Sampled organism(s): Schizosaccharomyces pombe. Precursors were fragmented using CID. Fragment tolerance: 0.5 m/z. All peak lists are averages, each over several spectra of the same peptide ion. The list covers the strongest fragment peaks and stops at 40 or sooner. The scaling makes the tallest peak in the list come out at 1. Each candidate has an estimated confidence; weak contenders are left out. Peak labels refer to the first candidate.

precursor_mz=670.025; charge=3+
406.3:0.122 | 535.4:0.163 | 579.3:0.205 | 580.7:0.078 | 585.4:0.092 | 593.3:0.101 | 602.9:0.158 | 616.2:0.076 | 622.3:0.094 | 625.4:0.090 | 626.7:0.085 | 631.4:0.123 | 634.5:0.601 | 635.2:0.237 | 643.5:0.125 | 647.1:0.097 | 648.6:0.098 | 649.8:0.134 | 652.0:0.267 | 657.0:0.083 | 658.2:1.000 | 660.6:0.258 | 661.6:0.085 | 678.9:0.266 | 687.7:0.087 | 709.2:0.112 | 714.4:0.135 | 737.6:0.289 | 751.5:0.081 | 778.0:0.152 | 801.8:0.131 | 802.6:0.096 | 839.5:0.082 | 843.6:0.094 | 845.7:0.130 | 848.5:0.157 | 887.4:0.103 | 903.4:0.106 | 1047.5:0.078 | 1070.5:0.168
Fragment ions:
  406.3 y4+
  535.4 y5+
  634.5 y6+
  1047.5 b9+
  580.7 b10++
  631.4 b11++
  737.6 b13++
  845.7 b15++
  616.2 y6-H2O+
  848.5 y8+ or y15++
Possible identities:
- ALQDQYQSLLTLVESTAK (90%)
Modified residues: none
Elemental formula: C88H146N22O31
Theoretical neutral mass: 2007.0524 Da
Explained intensity: 27%